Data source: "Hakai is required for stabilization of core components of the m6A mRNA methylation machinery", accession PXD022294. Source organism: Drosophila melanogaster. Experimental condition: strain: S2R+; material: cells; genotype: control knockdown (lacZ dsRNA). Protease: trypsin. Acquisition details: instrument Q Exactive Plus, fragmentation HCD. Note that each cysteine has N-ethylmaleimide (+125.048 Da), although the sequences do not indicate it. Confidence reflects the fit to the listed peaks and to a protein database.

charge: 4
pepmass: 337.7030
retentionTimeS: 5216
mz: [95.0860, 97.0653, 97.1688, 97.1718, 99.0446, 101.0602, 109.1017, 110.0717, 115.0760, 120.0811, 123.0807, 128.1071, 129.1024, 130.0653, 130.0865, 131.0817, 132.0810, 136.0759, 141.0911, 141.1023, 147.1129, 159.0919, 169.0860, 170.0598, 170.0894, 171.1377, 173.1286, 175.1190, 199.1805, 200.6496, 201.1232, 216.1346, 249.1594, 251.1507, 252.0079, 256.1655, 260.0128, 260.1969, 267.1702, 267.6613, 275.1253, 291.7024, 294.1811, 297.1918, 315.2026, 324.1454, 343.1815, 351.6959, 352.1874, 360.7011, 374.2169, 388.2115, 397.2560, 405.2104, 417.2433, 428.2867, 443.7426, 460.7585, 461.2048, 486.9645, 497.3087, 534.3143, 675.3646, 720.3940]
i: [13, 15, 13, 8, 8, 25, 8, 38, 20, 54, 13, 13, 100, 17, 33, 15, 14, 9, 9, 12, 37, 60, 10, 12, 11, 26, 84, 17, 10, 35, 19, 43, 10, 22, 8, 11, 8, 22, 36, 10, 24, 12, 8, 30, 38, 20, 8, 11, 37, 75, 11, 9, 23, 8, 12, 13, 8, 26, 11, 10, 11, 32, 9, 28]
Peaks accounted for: 147.1129 -> y1+ +K; 260.1969 -> y2+ +L; 397.2560 -> y3+ +H; 534.3143 -> y4+ +H; 267.6613 -> y4++; 720.3940 -> y5+ +W; 360.7011 -> y5++; 417.2433 -> y6++ +I; 460.7585 -> y7++ +S; 216.1346 -> b2+ +SK; 315.2026 -> b3+ +V; 428.2867 -> b4+ +L; 129.1024 -> y1-H2O+; 130.0865 -> y1-NH3+; 352.1874 -> y5-NH3++; 297.1918 -> b3-H2O+; 497.3087 -> b5-H2O+; 249.1594 -> b5-H2O++; 173.1286 -> int LS-CO; 201.1232 -> int LS; 251.1507 -> int HL; 275.1253 -> int HH; 324.1454 -> int WH; 388.2115 -> int HHL; 461.2048 -> int WHH; 110.0717 -> imm H; 159.0919 -> imm W
Candidate: SKVLSIWHHLK (prob. 99%)
Mods: none
Calculated mass: 1346.7823 Da
Matched intensity: 62%
Bonds covered: 9 of 10
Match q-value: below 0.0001
From protein: Condensin complex subunit 1 (Cap-D2, Q9VAJ1)
Protein positions: 385-395
Organism: Drosophila melanogaster